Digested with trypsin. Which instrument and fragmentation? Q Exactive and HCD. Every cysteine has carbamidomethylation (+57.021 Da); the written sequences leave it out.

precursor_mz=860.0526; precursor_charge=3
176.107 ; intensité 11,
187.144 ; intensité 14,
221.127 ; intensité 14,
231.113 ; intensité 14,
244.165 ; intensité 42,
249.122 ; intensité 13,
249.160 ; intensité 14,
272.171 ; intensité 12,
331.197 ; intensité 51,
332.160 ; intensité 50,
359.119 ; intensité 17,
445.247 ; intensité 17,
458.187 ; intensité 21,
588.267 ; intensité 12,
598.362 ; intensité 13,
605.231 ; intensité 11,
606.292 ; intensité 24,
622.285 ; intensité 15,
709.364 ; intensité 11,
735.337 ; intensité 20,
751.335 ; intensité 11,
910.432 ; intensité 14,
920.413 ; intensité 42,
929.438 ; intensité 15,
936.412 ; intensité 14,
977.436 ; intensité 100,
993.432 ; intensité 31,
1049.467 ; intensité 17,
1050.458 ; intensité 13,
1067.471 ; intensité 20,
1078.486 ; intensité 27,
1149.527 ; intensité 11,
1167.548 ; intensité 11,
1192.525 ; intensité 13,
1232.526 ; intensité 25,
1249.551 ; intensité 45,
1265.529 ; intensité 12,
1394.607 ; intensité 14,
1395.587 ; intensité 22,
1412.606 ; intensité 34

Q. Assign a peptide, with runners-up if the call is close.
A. FTTIM[+15.9949]VDNEVYGNTGGQESGMSPK
Posterior probability: 99%
Could also be: none found

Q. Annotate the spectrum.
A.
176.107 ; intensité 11 none,
187.144 ; intensité 14 none,
221.127 ; intensité 14 a2,
231.113 ; intensité 14 b2-18,
244.165 ; intensité 42 y2,
249.122 ; intensité 13 b2,
249.160 ; intensité 14 none,
272.171 ; intensité 12 none,
331.197 ; intensité 51 y3,
332.160 ; intensité 50 b3-18,
359.119 ; intensité 17 internal-DNE,
445.247 ; intensité 17 b4-18,
458.187 ; intensité 21 internal-VDNE,
588.267 ; intensité 12 none,
598.362 ; intensité 13 none,
605.231 ; intensité 11 none,
606.292 ; intensité 24 y6,
622.285 ; intensité 15 none,
709.364 ; intensité 11 b6,
735.337 ; intensité 20 y7,
751.335 ; intensité 11 none,
910.432 ; intensité 14 none,
920.413 ; intensité 42 y9,
929.438 ; intensité 15 none,
936.412 ; intensité 14 none,
977.436 ; intensité 100 y10,
993.432 ; intensité 31 none,
1049.467 ; intensité 17 b9-18,
1050.458 ; intensité 13 b9-17,
1067.471 ; intensité 20 b9,
1078.486 ; intensité 27 y11,
1149.527 ; intensité 11 b10-17,
1167.548 ; intensité 11 none,
1192.525 ; intensité 13 y12,
1232.526 ; intensité 25 y13-17,
1249.551 ; intensité 45 y13,
1265.529 ; intensité 12 none,
1394.607 ; intensité 14 y14-18,
1395.587 ; intensité 22 y14-17,
1412.606 ; intensité 34 y14

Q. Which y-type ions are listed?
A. y2, y3, y6, y7, y9, y10, y11, y12, y13 and y14.

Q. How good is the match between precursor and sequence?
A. Theoretical m/z = 860.0527, thus error = -0.1 ppm.

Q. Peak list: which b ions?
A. b2, b6 and b9.

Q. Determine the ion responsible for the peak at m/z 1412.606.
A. The signal at m/z 1412.606 is annotated y14: the last 14 residues (YGNTGGQESGMSPK), charge 1+.